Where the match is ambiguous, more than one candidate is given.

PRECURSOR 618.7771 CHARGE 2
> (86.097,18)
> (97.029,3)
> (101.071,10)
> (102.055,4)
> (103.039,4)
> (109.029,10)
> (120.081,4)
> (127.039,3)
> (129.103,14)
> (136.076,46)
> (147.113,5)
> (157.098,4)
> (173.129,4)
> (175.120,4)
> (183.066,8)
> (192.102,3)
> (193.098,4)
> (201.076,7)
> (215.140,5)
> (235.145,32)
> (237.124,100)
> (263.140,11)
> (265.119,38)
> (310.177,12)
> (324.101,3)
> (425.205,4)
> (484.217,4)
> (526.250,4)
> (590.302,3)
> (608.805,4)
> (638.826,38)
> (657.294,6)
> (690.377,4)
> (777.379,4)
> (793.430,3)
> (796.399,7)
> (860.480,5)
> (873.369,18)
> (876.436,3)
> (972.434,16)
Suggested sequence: TYVSEMTDYK - 99%
Matched intensity: 65%
Bond coverage: 7 of 9
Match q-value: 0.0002
Explained peaks: 147.11: y1 | 310.18: y2 | 425.21: y3 | 526.25: y4 | 657.29: y5 | 873.37: y7 | 972.43: y8 | 265.12: b2 | 129.10: y1-H2O | 237.12: a2 | 235.15: internal YV-CO | 263.14: internal YV | 102.06: imm E | 136.08: imm Y

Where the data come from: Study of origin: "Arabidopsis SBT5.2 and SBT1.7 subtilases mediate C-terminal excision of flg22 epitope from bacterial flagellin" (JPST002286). Conditions of this sample: organism: Arabidopsis thaliana; strain: Columbia; material: submerged culture medium; genotype: wild type; medium: B5 liquid medium with 1% sucrose; extract: Lys-C/trypsin digest. Digestion was done with trypsin. Fragmentation: HCD; instrument: Q Exactive.